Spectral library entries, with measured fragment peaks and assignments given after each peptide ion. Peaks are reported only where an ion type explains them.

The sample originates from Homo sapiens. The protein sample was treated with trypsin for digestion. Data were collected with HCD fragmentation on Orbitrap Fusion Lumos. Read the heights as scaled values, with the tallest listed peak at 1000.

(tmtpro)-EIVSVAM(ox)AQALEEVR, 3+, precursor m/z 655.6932
<peaks>
158.092(67) "y_1-NH3"
175.119(233) "y_1"
191.085(62) "internal AM(ox)-CO"
200.103(67) "internal AQ"
219.080(199) "internal AM(ox)"
271.140(61) "internal AQA"
274.187(299) "y_2"
290.117(65) "internal AM(ox)A"
347.138(84) "internal M(ox)AQ"
403.230(169) "y_3"
405.180(71) "internal SVAM(ox)"
413.723(61) "y_7-H2O(2+)"
434.257(311) "b_1"
443.213(79) "internal ALEE"
532.272(339) "y_4"
547.342(622) "b_2"
634.362(107) "parent-CH4SO(3+)"
645.356(494) "y_5"
646.410(538) "b_3"
715.431(1000) "b_4-H2O"
716.393(777) "y_6"
733.442(891) "b_4"
804.515(85) "a_5"
814.500(270) "b_5-H2O"
826.440(106) "y_7-H2O"
827.425(202) "y_7-NH3"
832.511(313) "b_5"
844.452(590) "y_7"
903.547(463) "b_6"
915.489(899) "y_8"
998.526(375) "y_9-CH4SO"
1050.581(61) "b_7"
1062.525(202) "y_9"
1069.563(293) "y_10-CH4SO"
1133.562(195) "y_10"
</peaks>
Estimated confidence: 99%

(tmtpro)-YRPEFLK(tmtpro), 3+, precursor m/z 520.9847
<peaks>
120.081(245) "imm. F"
305.214(370) "cleaved tag"
312.693(194) "b_2(2+)"
425.741(226) "b_4(2+)"
451.320(1000) "y_1"
468.278(193) "b_1"
564.404(333) "y_2"
607.353(443) "b_2-NH3"
711.472(307) "y_3"
833.448(353) "b_4-NH3"
937.568(368) "y_5"
980.516(176) "b_5-NH3"
</peaks>
Estimated confidence: 99%

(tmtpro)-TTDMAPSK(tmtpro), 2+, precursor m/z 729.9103
<peaks>
305.214(101) "cleaved tag"
406.262(151) "b_1"
451.320(137) "y_1"
507.310(60) "b_2"
538.352(66) "y_2"
617.395(15) "y_3-H2O"
622.337(481) "b_3"
635.405(1000) "y_3"
706.442(217) "y_4"
720.905(80) "parent-H2O(2+)"
725.383(37) "a_4"
735.369(15) "b_4-H2O"
753.377(373) "b_4"
796.419(102) "a_5"
824.414(642) "b_5"
837.482(227) "y_5"
921.467(25) "b_6"
952.507(66) "y_6"
1008.498(46) "b_7"
1053.556(120) "y_7"
</peaks>
Estimated confidence: 99%